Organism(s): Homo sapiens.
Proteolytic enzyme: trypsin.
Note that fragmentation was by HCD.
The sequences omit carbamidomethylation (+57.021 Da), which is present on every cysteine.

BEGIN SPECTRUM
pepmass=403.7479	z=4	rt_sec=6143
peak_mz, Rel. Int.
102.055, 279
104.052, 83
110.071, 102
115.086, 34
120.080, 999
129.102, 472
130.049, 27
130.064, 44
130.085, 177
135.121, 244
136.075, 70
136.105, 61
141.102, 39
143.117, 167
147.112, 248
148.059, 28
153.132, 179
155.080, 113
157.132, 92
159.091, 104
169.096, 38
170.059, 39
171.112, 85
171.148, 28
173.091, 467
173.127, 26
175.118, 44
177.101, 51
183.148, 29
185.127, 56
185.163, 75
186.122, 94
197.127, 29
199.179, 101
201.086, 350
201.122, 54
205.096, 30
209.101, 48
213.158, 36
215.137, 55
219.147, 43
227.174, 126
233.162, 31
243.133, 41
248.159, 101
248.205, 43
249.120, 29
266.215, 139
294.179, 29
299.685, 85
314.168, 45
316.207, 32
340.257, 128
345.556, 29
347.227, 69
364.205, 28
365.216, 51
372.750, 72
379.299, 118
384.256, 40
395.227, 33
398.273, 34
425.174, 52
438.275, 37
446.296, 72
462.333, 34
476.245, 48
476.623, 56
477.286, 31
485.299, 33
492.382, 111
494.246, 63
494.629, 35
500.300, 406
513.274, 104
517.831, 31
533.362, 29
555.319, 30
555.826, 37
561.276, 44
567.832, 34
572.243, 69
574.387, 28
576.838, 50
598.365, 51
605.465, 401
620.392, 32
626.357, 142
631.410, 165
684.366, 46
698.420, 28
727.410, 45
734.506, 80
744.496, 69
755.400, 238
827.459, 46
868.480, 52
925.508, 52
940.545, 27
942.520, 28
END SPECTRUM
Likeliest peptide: IADRLGLELGKVVTK
Confidence in the match: 99%
Runners-up: nothing close
Mods: none | Molecular formula: C72H130N20O21 | Calculated monoisotopic mass: 1610.9719 Da | Matched intensity: 30% | Bonds covered: 11 of 14
Fragment matches: 147.112 (y(1)), 248.159 (y(2)), 347.227 (y(3)), 446.296 (y(4)), 574.387 (y(5)), 631.410 (y(6)), 316.207 (y(6)++), 744.496 (y(7)), 372.750 (y(7)++), 438.275 (y(12)+++), 476.623 (y(13)+++), 500.300 (y(14)+++), 185.127 (b(2)), 626.357 (b(6)), 868.480 (b(8)), 129.102 (y(1)-H2O), 130.085 (y(1)-NH3), 215.137 (y(4)-NH3++), 485.299 (y(9)-NH3++), 157.132 (a(2)), 598.365 (a(6)), 384.256 (int. GKVV), 398.273 (int. LGKV), 102.055 (immonium E)